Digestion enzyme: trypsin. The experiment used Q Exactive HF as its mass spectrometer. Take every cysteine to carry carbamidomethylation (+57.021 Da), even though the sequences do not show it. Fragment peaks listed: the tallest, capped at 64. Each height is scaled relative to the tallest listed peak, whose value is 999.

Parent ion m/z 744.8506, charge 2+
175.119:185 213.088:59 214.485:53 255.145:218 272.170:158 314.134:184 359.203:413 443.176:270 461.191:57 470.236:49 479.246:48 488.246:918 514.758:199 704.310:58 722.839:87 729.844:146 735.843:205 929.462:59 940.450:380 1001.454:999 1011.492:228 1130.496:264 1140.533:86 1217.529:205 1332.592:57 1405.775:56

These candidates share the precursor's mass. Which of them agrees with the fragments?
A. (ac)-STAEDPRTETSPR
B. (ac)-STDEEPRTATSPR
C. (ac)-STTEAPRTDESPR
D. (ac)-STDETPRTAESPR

C fits best. Matched b and y ions: 5 for A, 5 for B, 11 for C and 7 for D.

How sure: secure, 99%
Fragment assignments: 175.12 y1; 213.09 b2-H2O; 255.15 y2-NH3; 272.17 y2; 314.13 b3-H2O; 359.20 y3; 443.18 b4-H2O; 461.19 b4; 470.24 y4-H2O; 479.25 y8 2+; 488.25 y4; 514.76 y9 2+; 704.31 y6; 735.84 prec-H2O 2+; 940.45 y8-NH3; 1001.45 b9; 1011.49 y9-NH3; 1130.50 b10; 1140.53 y10-NH3; 1217.53 b11